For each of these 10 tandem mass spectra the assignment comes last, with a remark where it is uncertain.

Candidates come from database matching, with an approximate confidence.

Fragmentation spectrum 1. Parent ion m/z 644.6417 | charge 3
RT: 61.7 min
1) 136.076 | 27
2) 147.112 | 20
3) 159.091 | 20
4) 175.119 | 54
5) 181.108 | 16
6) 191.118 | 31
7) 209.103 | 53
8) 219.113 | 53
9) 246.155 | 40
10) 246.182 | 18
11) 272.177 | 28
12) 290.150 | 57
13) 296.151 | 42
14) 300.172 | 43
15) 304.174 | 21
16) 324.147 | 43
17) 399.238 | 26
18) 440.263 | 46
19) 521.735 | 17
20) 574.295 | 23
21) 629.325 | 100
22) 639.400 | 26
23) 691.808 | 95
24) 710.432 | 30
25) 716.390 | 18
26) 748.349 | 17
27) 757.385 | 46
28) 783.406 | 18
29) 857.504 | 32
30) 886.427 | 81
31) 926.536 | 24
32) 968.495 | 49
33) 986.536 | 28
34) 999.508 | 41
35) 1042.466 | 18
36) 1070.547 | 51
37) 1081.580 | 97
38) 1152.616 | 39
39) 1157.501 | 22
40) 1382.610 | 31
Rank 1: HWILPQDYD(-h2o)HAQAEAR
Estimated probability: 80%
Neutral mass: 1930.903 Da
Annotation:
1) 136.076 | 27 immonium Y
2) 147.112 | 20 unknown
3) 159.091 | 20 immonium W
4) 175.119 | 54 y1
5) 181.108 | 16 unknown
6) 191.118 | 31 unknown
7) 209.103 | 53 unknown
8) 219.113 | 53 unknown
9) 246.155 | 40 y2
10) 246.182 | 18 unknown
11) 272.177 | 28 unknown
12) 290.150 | 57 unknown
13) 296.151 | 42 a2
14) 300.172 | 43 unknown
15) 304.174 | 21 unknown
16) 324.147 | 43 b2
17) 399.238 | 26 unknown
18) 440.263 | 46 unknown
19) 521.735 | 17 y9 2+
20) 574.295 | 23 y5
21) 629.325 | 100 unknown
22) 639.400 | 26 unknown
23) 691.808 | 95 y12 2+
24) 710.432 | 30 unknown
25) 716.390 | 18 unknown
26) 748.349 | 17 y13 2+
27) 757.385 | 46 unknown
28) 783.406 | 18 unknown
29) 857.504 | 32 unknown
30) 886.427 | 81 unknown
31) 926.536 | 24 unknown
32) 968.495 | 49 unknown
33) 986.536 | 28 unknown
34) 999.508 | 41 unknown
35) 1042.466 | 18 y9
36) 1070.547 | 51 unknown
37) 1081.580 | 97 unknown
38) 1152.616 | 39 unknown
39) 1157.501 | 22 y10
40) 1382.610 | 31 y12

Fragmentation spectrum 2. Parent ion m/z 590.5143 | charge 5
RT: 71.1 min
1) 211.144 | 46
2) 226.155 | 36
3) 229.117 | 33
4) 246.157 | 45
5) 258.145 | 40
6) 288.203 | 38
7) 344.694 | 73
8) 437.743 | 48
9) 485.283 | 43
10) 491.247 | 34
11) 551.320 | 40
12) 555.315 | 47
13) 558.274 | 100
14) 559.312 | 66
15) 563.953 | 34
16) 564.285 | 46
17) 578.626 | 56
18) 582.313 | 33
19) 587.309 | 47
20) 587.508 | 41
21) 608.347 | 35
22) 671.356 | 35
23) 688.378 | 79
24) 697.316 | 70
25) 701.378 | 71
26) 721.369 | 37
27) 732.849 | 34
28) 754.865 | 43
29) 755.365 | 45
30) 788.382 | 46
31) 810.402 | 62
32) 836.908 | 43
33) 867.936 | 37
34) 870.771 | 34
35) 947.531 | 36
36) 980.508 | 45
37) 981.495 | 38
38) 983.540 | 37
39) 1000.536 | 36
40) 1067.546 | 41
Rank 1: KPLPDHVSIVEPKDEILPTTPISEQK plus a potassium ion in place of a proton (+37.956 Da), site not determined
Estimated probability: 40%
Neutral mass: 2947.535 Da
Annotation:
1) 211.144 | 46 int(PL)
2) 226.155 | 36 b2
3) 229.117 | 33 int(VE)
4) 246.157 | 45 unknown
5) 258.145 | 40 y2-NH3
6) 288.203 | 38 unknown
7) 344.694 | 73 b6 2+
8) 437.743 | 48 b8 2+
9) 485.283 | 43 b9-H2O 2+
10) 491.247 | 34 y4
11) 551.320 | 40 b5
12) 555.315 | 47 unknown
13) 558.274 | 100 unknown
14) 559.312 | 66 unknown
15) 563.953 | 34 unknown
16) 564.285 | 46 unknown
17) 578.626 | 56 y15 3+
18) 582.313 | 33 unknown
19) 587.309 | 47 y5-NH3
20) 587.508 | 41 unknown
21) 608.347 | 35 b11 2+
22) 671.356 | 35 b6-NH3
23) 688.378 | 79 b6
24) 697.316 | 70 unknown
25) 701.378 | 71 y6
26) 721.369 | 37 y19 3+
27) 732.849 | 34 unknown
28) 754.865 | 43 y13 2+
29) 755.365 | 45 y13 2+ isotope
30) 788.382 | 46 unknown
31) 810.402 | 62 y14-NH3 2+
32) 836.908 | 43 unknown
33) 867.936 | 37 unknown
34) 870.771 | 34 y23 3+
35) 947.531 | 36 unknown
36) 980.508 | 45 unknown
37) 981.495 | 38 y17 2+
38) 983.540 | 37 unknown
39) 1000.536 | 36 y9
40) 1067.546 | 41 unknown

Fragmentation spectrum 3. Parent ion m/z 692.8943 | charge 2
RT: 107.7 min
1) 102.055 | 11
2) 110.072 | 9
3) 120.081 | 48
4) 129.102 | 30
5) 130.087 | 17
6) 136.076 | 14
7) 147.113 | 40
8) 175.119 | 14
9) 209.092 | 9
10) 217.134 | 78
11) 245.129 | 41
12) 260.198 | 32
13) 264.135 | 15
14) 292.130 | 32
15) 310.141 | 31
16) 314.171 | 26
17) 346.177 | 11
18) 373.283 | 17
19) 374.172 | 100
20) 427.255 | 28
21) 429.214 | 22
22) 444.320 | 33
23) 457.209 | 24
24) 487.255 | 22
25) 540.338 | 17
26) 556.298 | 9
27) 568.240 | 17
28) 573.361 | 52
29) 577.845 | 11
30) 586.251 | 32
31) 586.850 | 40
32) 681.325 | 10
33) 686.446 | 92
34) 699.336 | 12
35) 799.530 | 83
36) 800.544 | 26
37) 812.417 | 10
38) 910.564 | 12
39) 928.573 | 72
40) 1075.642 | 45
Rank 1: (pyro)-ETPFELIEALLK
Estimated probability: 70%
Neutral mass: 1383.774 Da
Annotation:
1) 102.055 | 11 immonium E
2) 110.072 | 9 unknown
3) 120.081 | 48 immonium F
4) 129.102 | 30 y1-H2O
5) 130.087 | 17 y1-NH3
6) 136.076 | 14 unknown
7) 147.113 | 40 y1
8) 175.119 | 14 unknown
9) 209.092 | 9 unknown
10) 217.134 | 78 int(PF-CO)
11) 245.129 | 41 int(PF)
12) 260.198 | 32 y2
13) 264.135 | 15 unknown
14) 292.130 | 32 b3-H2O
15) 310.141 | 31 b3
16) 314.171 | 26 int(IEA)
17) 346.177 | 11 int(TPF)
18) 373.283 | 17 y3
19) 374.172 | 100 int(PFE)
20) 427.255 | 28 int(LIEA)
21) 429.214 | 22 a4
22) 444.320 | 33 y4
23) 457.209 | 24 b4
24) 487.255 | 22 int(PFEL)
25) 540.338 | 17 unknown
26) 556.298 | 9 unknown
27) 568.240 | 17 b5-H2O
28) 573.361 | 52 y5
29) 577.845 | 11 y10-H2O 2+
30) 586.251 | 32 b5
31) 586.850 | 40 y10 2+
32) 681.325 | 10 b6-H2O
33) 686.446 | 92 y6
34) 699.336 | 12 b6
35) 799.530 | 83 y7
36) 800.544 | 26 unknown
37) 812.417 | 10 b7
38) 910.564 | 12 y8-H2O
39) 928.573 | 72 y8
40) 1075.642 | 45 y9

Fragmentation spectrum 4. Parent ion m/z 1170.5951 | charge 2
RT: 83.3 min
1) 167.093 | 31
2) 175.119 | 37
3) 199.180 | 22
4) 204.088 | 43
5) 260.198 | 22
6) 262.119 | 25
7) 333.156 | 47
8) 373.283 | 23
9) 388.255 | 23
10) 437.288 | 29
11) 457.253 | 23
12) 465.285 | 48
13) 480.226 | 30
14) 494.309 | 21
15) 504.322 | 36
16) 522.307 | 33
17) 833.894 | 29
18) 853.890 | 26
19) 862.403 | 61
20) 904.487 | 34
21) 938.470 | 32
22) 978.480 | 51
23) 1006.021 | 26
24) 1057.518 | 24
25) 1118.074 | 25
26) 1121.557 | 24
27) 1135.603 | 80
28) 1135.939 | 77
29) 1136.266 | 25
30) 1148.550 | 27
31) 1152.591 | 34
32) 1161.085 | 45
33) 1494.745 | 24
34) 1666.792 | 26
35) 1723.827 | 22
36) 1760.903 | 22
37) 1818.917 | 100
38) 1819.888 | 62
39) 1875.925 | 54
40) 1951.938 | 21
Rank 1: IITHPNFNGNTLD(cam)NDIMLIK
Estimated probability: 25%
Also possible: IITH(cam)PNFNGNTLDNDIMLIK (5%)
The peaks do not settle the modification site.
Neutral mass: 2339.176 Da
Annotation for the leading candidate:
1) 167.093 | 31 unknown
2) 175.119 | 37 unknown
3) 199.180 | 22 a2
4) 204.088 | 43 unknown
5) 260.198 | 22 y2
6) 262.119 | 25 unknown
7) 333.156 | 47 unknown
8) 373.283 | 23 y3
9) 388.255 | 23 unknown
10) 437.288 | 29 a4
11) 457.253 | 23 unknown
12) 465.285 | 48 b4
13) 480.226 | 30 unknown
14) 494.309 | 21 unknown
15) 504.322 | 36 y4
16) 522.307 | 33 unknown
17) 833.894 | 29 unknown
18) 853.890 | 26 b15-NH3 2+
19) 862.403 | 61 b15 2+
20) 904.487 | 34 unknown
21) 938.470 | 32 y16 2+
22) 978.480 | 51 unknown
23) 1006.021 | 26 unknown
24) 1057.518 | 24 y18 2+
25) 1118.074 | 25 unknown
26) 1121.557 | 24 unknown
27) 1135.603 | 80 unknown
28) 1135.939 | 77 unknown
29) 1136.266 | 25 unknown
30) 1148.550 | 27 unknown
31) 1152.591 | 34 unknown
32) 1161.085 | 45 unknown
33) 1494.745 | 24 b13
34) 1666.792 | 26 unknown
35) 1723.827 | 22 b15
36) 1760.903 | 22 unknown
37) 1818.917 | 100 unknown
38) 1819.888 | 62 b16-NH3
39) 1875.925 | 54 y16
40) 1951.938 | 21 unknown

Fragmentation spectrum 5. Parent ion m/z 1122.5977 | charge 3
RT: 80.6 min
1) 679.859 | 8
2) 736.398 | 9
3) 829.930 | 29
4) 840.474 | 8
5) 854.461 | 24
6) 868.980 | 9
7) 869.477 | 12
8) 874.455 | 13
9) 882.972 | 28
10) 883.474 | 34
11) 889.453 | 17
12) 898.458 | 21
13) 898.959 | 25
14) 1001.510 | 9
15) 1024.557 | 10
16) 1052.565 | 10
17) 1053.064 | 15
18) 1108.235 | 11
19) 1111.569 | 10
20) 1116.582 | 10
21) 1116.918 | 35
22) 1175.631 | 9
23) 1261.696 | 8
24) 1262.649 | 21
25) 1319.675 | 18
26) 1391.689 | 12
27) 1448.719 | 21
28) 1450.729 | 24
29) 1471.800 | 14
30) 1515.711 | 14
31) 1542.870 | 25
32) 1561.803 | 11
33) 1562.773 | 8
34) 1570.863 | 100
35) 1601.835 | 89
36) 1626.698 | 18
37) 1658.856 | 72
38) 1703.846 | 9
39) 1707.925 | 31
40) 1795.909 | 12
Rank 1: LNSVQSSERPLFLVHPIEGSTTVFH(cam)SLASR
Estimated probability: 35%
Neutral mass: 3364.771 Da
Annotation:
1) 679.859 | 8 b12 2+
2) 736.398 | 9 b13 2+
3) 829.930 | 29 y15 2+
4) 840.474 | 8 unknown
5) 854.461 | 24 b15 2+
6) 868.980 | 9 unknown
7) 869.477 | 12 unknown
8) 874.455 | 13 y7
9) 882.972 | 28 unknown
10) 883.474 | 34 unknown
11) 889.453 | 17 y16-H2O 2+
12) 898.458 | 21 y16 2+
13) 898.959 | 25 y16 2+ isotope
14) 1001.510 | 9 b9
15) 1024.557 | 10 unknown
16) 1052.565 | 10 b19 2+
17) 1053.064 | 15 b19 2+ isotope
18) 1108.235 | 11 unknown
19) 1111.569 | 10 unknown
20) 1116.582 | 10 precursor-H2O 3+
21) 1116.918 | 35 precursor-NH3 3+
22) 1175.631 | 9 y10
23) 1261.696 | 8 unknown
24) 1262.649 | 21 y11
25) 1319.675 | 18 y12
26) 1391.689 | 12 unknown
27) 1448.719 | 21 y13
28) 1450.729 | 24 unknown
29) 1471.800 | 14 b13
30) 1515.711 | 14 unknown
31) 1542.870 | 25 a14
32) 1561.803 | 11 y14
33) 1562.773 | 8 unknown
34) 1570.863 | 100 b14
35) 1601.835 | 89 unknown
36) 1626.698 | 18 unknown
37) 1658.856 | 72 y15
38) 1703.846 | 9 unknown
39) 1707.925 | 31 b15
40) 1795.909 | 12 y16

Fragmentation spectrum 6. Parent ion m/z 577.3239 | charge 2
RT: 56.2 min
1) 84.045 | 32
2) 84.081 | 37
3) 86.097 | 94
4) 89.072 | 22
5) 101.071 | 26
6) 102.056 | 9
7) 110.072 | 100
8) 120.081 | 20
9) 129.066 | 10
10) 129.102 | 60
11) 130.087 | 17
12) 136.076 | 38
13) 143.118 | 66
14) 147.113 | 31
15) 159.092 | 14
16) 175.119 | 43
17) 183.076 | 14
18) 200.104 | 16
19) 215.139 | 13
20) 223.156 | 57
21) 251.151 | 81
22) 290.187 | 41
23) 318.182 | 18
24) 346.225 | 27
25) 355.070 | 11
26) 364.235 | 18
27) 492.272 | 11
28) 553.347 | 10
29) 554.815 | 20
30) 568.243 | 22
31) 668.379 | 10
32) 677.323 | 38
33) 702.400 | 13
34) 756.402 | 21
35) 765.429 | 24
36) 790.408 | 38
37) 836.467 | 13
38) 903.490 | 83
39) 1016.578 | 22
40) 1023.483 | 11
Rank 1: HLLIGVSSD(cam)R
Estimated probability: 70%
Neutral mass: 1152.633 Da
Annotation:
1) 84.045 | 32 unknown
2) 84.081 | 37 unknown
3) 86.097 | 94 immonium L/I
4) 89.072 | 22 unknown
5) 101.071 | 26 unknown
6) 102.056 | 9 unknown
7) 110.072 | 100 immonium H
8) 120.081 | 20 unknown
9) 129.066 | 10 unknown
10) 129.102 | 60 unknown
11) 130.087 | 17 unknown
12) 136.076 | 38 unknown
13) 143.118 | 66 unknown
14) 147.113 | 31 unknown
15) 159.092 | 14 unknown
16) 175.119 | 43 y1
17) 183.076 | 14 unknown
18) 200.104 | 16 unknown
19) 215.139 | 13 unknown
20) 223.156 | 57 a2
21) 251.151 | 81 b2
22) 290.187 | 41 unknown
23) 318.182 | 18 unknown
24) 346.225 | 27 b3-H2O
25) 355.070 | 11 unknown
26) 364.235 | 18 b3
27) 492.272 | 11 unknown
28) 553.347 | 10 unknown
29) 554.815 | 20 unknown
30) 568.243 | 22 unknown
31) 668.379 | 10 unknown
32) 677.323 | 38 y6
33) 702.400 | 13 unknown
34) 756.402 | 21 unknown
35) 765.429 | 24 unknown
36) 790.408 | 38 y7
37) 836.467 | 13 unknown
38) 903.490 | 83 y8
39) 1016.578 | 22 y9
40) 1023.483 | 11 unknown

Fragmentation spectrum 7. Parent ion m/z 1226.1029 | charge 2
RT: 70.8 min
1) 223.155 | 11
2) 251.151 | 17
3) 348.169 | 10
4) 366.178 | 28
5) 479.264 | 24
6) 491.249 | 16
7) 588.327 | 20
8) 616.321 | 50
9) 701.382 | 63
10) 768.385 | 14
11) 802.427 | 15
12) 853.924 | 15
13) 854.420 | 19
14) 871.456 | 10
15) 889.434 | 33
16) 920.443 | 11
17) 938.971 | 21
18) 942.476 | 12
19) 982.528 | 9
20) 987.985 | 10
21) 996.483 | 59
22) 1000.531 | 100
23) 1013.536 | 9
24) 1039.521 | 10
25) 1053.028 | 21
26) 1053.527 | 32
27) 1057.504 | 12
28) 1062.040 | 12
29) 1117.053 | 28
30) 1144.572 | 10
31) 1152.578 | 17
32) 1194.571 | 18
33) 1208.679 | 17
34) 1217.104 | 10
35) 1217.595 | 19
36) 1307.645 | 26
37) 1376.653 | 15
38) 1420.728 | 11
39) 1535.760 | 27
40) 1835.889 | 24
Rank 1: HIDIHPENTHILDGNAVDLQAE
Estimated probability: 99%
Molecular formula: C105H163N31O37
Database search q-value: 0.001
Neutral mass: 2450.191 Da
Annotation:
1) 223.155 | 11 a2
2) 251.151 | 17 b2
3) 348.169 | 10 b3-H2O
4) 366.178 | 28 b3
5) 479.264 | 24 b4
6) 491.249 | 16 unknown
7) 588.327 | 20 a5
8) 616.321 | 50 b5
9) 701.382 | 63 unknown
10) 768.385 | 14 b13 2+
11) 802.427 | 15 unknown
12) 853.924 | 15 b15 2+
13) 854.420 | 19 b15 2+ isotope
14) 871.456 | 10 unknown
15) 889.434 | 33 b16 2+
16) 920.443 | 11 unknown
17) 938.971 | 21 b17 2+
18) 942.476 | 12 unknown
19) 982.528 | 9 unknown
20) 987.985 | 10 b18-NH3 2+
21) 996.483 | 59 b18 2+
22) 1000.531 | 100 unknown
23) 1013.536 | 9 unknown
24) 1039.521 | 10 unknown
25) 1053.028 | 21 b19 2+
26) 1053.527 | 32 b19 2+ isotope
27) 1057.504 | 12 b9
28) 1062.040 | 12 unknown
29) 1117.053 | 28 b20 2+
30) 1144.572 | 10 unknown
31) 1152.578 | 17 b21 2+
32) 1194.571 | 18 b10
33) 1208.679 | 17 unknown
34) 1217.104 | 10 precursor-H2O 2+
35) 1217.595 | 19 precursor-NH3 2+
36) 1307.645 | 26 b11
37) 1376.653 | 15 unknown
38) 1420.728 | 11 b12
39) 1535.760 | 27 b13
40) 1835.889 | 24 y17

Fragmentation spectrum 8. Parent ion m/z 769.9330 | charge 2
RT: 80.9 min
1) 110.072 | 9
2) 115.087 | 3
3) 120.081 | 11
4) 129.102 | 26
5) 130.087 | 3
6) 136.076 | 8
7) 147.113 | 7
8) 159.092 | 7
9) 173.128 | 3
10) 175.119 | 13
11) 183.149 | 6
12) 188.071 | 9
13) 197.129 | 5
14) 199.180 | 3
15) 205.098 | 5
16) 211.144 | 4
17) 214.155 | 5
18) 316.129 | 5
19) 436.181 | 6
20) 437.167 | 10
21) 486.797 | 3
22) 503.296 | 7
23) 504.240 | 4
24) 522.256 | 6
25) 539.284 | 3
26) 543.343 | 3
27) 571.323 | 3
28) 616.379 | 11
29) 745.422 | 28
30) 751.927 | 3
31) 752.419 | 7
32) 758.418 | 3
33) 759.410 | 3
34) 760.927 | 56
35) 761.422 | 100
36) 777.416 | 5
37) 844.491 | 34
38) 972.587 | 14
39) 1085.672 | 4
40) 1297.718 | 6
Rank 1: QLD(-h2o)DLKVELSQLR
Estimated probability: 45%
Also possible: QLDD(-h2o)LKVELSQLR (45%)
The peaks do not settle the modification site.
Neutral mass: 1537.851 Da
Annotation for the leading candidate:
1) 110.072 | 9 unknown
2) 115.087 | 3 unknown
3) 120.081 | 11 unknown
4) 129.102 | 26 unknown
5) 130.087 | 3 unknown
6) 136.076 | 8 unknown
7) 147.113 | 7 unknown
8) 159.092 | 7 unknown
9) 173.128 | 3 unknown
10) 175.119 | 13 y1
11) 183.149 | 6 unknown
12) 188.071 | 9 unknown
13) 197.129 | 5 unknown
14) 199.180 | 3 unknown
15) 205.098 | 5 unknown
16) 211.144 | 4 unknown
17) 214.155 | 5 a2
18) 316.129 | 5 unknown
19) 436.181 | 6 b4-H2O
20) 437.167 | 10 b4-NH3
21) 486.797 | 3 y8 2+
22) 503.296 | 7 y4
23) 504.240 | 4 unknown
24) 522.256 | 6 unknown
25) 539.284 | 3 unknown
26) 543.343 | 3 y9 2+
27) 571.323 | 3 unknown
28) 616.379 | 11 y5
29) 745.422 | 28 y6
30) 751.927 | 3 unknown
31) 752.419 | 7 unknown
32) 758.418 | 3 unknown
33) 759.410 | 3 unknown
34) 760.927 | 56 precursor-H2O 2+
35) 761.422 | 100 precursor-NH3 2+
36) 777.416 | 5 b7-NH3
37) 844.491 | 34 y7
38) 972.587 | 14 y8
39) 1085.672 | 4 y9
40) 1297.718 | 6 y11

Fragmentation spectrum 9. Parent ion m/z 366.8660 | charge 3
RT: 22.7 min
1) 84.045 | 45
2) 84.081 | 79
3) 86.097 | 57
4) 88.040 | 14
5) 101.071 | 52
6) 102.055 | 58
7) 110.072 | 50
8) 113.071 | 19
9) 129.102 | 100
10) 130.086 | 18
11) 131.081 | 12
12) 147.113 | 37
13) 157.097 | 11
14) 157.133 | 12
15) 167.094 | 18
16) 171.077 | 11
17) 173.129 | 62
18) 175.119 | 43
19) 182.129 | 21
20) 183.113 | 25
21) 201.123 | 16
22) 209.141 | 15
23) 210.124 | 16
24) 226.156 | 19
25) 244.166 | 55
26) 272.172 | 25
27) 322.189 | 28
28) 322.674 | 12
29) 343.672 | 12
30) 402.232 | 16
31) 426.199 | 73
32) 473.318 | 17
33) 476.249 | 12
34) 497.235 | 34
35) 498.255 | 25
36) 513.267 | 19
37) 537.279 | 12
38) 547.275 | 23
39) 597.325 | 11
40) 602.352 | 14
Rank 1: QVTD(-h2o)AETKPK
Estimated probability: 20%
Also possible: QVT(-h2o)DAETKPK (15%)
The peaks do not settle the modification site.
Neutral mass: 1097.576 Da
Annotation for the leading candidate:
1) 84.045 | 45 immonium E-H2O
2) 84.081 | 79 immonium K-NH3
3) 86.097 | 57 unknown
4) 88.040 | 14 unknown
5) 101.071 | 52 a1
6) 102.055 | 58 immonium E
7) 110.072 | 50 unknown
8) 113.071 | 19 unknown
9) 129.102 | 100 y1-H2O
10) 130.086 | 18 y1-NH3
11) 131.081 | 12 unknown
12) 147.113 | 37 y1
13) 157.097 | 11 unknown
14) 157.133 | 12 unknown
15) 167.094 | 18 unknown
16) 171.077 | 11 unknown
17) 173.129 | 62 unknown
18) 175.119 | 43 unknown
19) 182.129 | 21 unknown
20) 183.113 | 25 unknown
21) 201.123 | 16 unknown
22) 209.141 | 15 unknown
23) 210.124 | 16 b2-H2O
24) 226.156 | 19 y2-H2O
25) 244.166 | 55 y2
26) 272.172 | 25 unknown
27) 322.189 | 28 unknown
28) 322.674 | 12 unknown
29) 343.672 | 12 unknown
30) 402.232 | 16 unknown
31) 426.199 | 73 b4
32) 473.318 | 17 unknown
33) 476.249 | 12 unknown
34) 497.235 | 34 b5
35) 498.255 | 25 unknown
36) 513.267 | 19 unknown
37) 537.279 | 12 unknown
38) 547.275 | 23 unknown
39) 597.325 | 11 unknown
40) 602.352 | 14 y5

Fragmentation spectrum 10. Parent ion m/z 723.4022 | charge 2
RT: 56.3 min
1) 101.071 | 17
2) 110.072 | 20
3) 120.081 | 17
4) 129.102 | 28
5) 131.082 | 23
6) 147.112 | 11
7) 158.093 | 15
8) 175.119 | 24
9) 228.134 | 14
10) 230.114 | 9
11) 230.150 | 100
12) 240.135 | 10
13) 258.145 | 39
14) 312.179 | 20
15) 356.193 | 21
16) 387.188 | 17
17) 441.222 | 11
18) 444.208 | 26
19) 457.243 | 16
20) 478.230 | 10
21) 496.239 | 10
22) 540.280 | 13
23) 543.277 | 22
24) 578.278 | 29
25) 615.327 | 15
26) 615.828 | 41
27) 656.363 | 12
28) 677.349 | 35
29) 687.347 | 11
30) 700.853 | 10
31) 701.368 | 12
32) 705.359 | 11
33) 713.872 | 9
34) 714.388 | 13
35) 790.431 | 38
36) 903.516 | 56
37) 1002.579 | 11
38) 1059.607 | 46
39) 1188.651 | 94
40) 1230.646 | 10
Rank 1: (cam)-TVEGVLIVHEHR
Estimated probability: 70%
Neutral mass: 1444.790 Da
Annotation:
1) 101.071 | 17 unknown
2) 110.072 | 20 immonium H
3) 120.081 | 17 unknown
4) 129.102 | 28 unknown
5) 131.082 | 23 a1
6) 147.112 | 11 unknown
7) 158.093 | 15 y1-NH3
8) 175.119 | 24 y1
9) 228.134 | 14 unknown
10) 230.114 | 9 unknown
11) 230.150 | 100 a2
12) 240.135 | 10 b2-H2O
13) 258.145 | 39 b2
14) 312.179 | 20 y2
15) 356.193 | 21 unknown
16) 387.188 | 17 b3
17) 441.222 | 11 y3
18) 444.208 | 26 b4
19) 457.243 | 16 unknown
20) 478.230 | 10 unknown
21) 496.239 | 10 unknown
22) 540.280 | 13 unknown
23) 543.277 | 22 b5
24) 578.278 | 29 y4
25) 615.327 | 15 unknown
26) 615.828 | 41 unknown
27) 656.363 | 12 b6
28) 677.349 | 35 y5
29) 687.347 | 11 unknown
30) 700.853 | 10 unknown
31) 701.368 | 12 unknown
32) 705.359 | 11 unknown
33) 713.872 | 9 unknown
34) 714.388 | 13 precursor-H2O 2+
35) 790.431 | 38 y6
36) 903.516 | 56 y7
37) 1002.579 | 11 y8
38) 1059.607 | 46 y9
39) 1188.651 | 94 y10
40) 1230.646 | 10 unknown

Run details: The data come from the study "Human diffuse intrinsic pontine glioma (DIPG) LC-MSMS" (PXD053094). The sample was obtained from Homo sapiens. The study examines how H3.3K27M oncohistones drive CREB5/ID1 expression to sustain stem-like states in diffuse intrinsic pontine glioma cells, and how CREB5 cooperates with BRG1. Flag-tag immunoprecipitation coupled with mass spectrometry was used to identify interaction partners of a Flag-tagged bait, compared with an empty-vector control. Sample conditions: material: anti-Flag immunoprecipitate from whole-cell lysate; extract: Flag affinity pull-down, SDS-PAGE gel bands. The protease used was trypsin. Note that the data were acquired on Q Exactive HF with HCD fragmentation.